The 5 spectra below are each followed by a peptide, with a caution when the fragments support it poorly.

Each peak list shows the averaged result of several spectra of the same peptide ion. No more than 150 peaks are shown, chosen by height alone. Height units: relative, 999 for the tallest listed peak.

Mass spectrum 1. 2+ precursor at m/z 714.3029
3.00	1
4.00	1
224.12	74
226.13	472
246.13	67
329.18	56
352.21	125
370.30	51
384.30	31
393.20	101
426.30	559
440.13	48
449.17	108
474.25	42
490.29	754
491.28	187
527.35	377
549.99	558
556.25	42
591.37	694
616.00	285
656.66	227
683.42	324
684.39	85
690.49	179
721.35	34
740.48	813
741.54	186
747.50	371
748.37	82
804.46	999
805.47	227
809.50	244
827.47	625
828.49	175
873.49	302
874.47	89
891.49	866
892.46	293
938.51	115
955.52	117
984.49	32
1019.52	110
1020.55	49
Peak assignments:
y2 246.13
y3 393.20
y4 490.29
y5 591.37
y6 690.49
y7 747.50
y8 804.46
y9 891.49
y10 1019.52
b10 938.51
y11-H2O^2+ 549.99
b8-NH3 721.35
y4 M+1 491.28
y7 M+1 748.37
y8 M+1 805.47
y9 M+1 892.46
y10 M+1 1020.55
Assignment: SS[Phospho]GPQSGGVTPM[Oxidation]AR
Conf.: 55%
Alternatives: S[Phospho]SGPQSGGVTPM[Oxidation]AR (45%)
Same sequence; the site is what is uncertain.

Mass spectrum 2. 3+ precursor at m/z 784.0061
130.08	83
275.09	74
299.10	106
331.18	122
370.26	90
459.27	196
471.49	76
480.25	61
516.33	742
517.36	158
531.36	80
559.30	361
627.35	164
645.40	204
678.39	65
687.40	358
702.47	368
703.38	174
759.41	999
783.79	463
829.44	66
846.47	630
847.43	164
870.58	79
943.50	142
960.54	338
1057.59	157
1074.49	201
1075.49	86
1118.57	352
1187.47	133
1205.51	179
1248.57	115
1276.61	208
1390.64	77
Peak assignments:
y3 331.18
y5 459.27
y6 516.33
y7 645.40
y8 702.47
y9 759.41
y10 846.47
y11 960.54
y11^2+ 480.25
y12 1074.49
b4 559.30
b5 687.40
b9 1118.57
b10 1205.51
b11 1276.61
b12 1390.64
y7-H2O 627.35
y10-NH3 829.44
y11-NH3 943.50
y12-NH3 1057.59
b7-H2O 870.58
b10-H2O 1187.47
a4 531.36
a11 1248.57
y6 M+1 517.36
y8 M+1 703.38
y10 M+1 847.43
y12 M+1 1075.49
Assignment: SRWEQSNDDSANNSGGEGGAVGR
Conf.: 99%
Share of listed intensity explained: 88% | Order not shown by the fragments: S1-E4, S6-D9, G19-A20, V21-R23

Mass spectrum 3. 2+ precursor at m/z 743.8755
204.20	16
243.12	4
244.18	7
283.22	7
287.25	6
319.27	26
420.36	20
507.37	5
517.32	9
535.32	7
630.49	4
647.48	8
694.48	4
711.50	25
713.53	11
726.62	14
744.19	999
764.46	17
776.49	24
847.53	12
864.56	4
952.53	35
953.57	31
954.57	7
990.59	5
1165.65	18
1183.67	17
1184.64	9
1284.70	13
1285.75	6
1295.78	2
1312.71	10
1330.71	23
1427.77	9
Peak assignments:
y6 711.50
y8 953.57
y10 1183.67
y11 1330.71
b5 647.48
b6 776.49
b7 847.53
b10 1165.65
b11 1312.71
y6-NH3 694.48
b2-NH3 287.25
b4-NH3 517.32
b5-NH3 630.49
b11-NH3 1295.78
a9 990.59
y8 M+1 954.57
y10 M+1 1184.64
Assignment: RFTELEANGFFR
Conf.: 99%
Share of listed intensity explained: 15% | Order not shown by the fragments: T3-E4, N8-F10

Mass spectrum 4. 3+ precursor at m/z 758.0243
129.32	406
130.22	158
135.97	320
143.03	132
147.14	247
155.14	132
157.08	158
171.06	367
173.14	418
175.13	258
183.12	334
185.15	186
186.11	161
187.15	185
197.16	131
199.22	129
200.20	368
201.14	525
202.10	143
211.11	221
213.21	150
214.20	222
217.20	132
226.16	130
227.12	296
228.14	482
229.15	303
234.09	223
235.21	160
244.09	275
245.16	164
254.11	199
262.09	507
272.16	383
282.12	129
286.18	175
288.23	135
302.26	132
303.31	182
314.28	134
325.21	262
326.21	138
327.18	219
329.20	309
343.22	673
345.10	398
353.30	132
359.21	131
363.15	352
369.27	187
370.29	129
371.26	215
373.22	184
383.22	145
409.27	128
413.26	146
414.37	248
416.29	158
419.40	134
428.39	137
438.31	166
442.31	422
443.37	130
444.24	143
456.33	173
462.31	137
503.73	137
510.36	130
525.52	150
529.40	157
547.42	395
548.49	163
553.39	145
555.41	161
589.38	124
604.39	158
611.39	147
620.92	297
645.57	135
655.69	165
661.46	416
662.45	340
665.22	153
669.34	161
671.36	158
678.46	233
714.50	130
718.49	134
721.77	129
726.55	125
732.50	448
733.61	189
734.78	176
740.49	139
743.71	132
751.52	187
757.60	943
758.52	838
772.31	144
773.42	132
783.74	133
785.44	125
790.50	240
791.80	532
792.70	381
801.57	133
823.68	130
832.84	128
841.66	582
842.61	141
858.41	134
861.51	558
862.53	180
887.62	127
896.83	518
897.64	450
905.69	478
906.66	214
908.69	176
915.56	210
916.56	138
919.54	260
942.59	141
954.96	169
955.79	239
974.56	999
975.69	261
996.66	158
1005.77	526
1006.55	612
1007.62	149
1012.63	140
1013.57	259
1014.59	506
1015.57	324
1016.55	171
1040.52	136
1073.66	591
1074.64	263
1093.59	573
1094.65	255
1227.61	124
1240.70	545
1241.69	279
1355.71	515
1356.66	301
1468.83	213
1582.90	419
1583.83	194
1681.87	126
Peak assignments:
y1 147.14
y2 303.31
y3 416.29
y4 547.42
y5 662.45
y6 790.50
y7 919.54
y8 1006.55
y9 1093.59
y10 1240.70
y10^2+ 620.92
y11 1355.71
y11^2+ 678.46
y12 1468.83
y13 1582.90
y13^2+ 791.80
y14 1681.87
y14^2+ 841.66
y16^2+ 955.79
b2 262.09
b3 363.15
b4 462.31
y4-H2O 529.40
b4-H2O 444.24
y4 M+1 548.49
y8 M+1 1007.62
y9 M+1 1094.65
y10 M+1 1241.69
y11 M+1 1356.66
y13 M+1 1583.83
Assignment: TC[Carbamidomethyl]TVQ[Deamidated]VNLDFSSEQDMIRK
Conf.: 80%
Alternatives: TC[Carbamidomethyl]TVQVN[Deamidated]LDFSSEQDMIRK (20%)
Same sequence; the site is what is uncertain.

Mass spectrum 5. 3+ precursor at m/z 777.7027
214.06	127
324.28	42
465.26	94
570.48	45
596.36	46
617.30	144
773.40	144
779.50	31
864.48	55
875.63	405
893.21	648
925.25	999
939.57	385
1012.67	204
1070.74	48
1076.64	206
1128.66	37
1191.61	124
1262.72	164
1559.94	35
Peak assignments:
y7 939.57
y8 1076.64
y9 1191.61
y9^2+ 596.36
y10 1262.72
y15^2+ 925.25
y15^3+ 617.30
b4-H2O 465.26
Assignment: SFTM[Oxidation]PQDFVADHPFM[Oxidation]FLIR
Conf.: 90%
Share of listed intensity explained: 54% | Order not shown by the fragments: S1-M4, P5-V9, P13-R19

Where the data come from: The sample was sourced from Zea mays. Precursor fragmentation: HCD. Expect fragment mass errors of up to 0.5 m/z.